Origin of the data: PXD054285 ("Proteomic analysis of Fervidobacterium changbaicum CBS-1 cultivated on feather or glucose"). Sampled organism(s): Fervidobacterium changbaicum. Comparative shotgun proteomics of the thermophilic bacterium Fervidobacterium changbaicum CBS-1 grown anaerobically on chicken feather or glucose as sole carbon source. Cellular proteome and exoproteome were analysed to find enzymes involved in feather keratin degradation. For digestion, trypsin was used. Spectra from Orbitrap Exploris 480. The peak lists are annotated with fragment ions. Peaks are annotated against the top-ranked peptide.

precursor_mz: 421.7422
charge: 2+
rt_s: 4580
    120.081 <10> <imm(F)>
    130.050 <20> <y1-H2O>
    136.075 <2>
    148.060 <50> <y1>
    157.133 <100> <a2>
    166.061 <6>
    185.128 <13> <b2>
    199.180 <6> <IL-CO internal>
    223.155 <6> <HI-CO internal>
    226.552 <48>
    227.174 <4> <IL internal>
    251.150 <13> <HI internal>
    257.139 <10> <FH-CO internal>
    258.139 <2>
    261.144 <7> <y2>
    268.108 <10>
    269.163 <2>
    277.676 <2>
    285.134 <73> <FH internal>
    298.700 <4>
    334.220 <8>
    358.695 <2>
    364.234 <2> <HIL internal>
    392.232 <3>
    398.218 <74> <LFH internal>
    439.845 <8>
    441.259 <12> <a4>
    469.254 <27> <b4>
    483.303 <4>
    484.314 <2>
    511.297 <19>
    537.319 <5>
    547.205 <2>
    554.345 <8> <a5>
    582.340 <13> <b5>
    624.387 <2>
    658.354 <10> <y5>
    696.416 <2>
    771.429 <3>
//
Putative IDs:
- ALFHILE 0.99
PTMs: none
Formula: C41H63N9O10
Calculated mass: 841.4698 Da
Mass error: +0.1 ppm
Share of listed intensity explained: 77%
Cleavages seen: 4 of 6
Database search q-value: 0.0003
Protein match: Glycosyl transferase family 1 (CBS1_00240, A0ABX5QPF0)
Species: Fervidobacterium changbaicum
Cleavage: one end was not made by the enzyme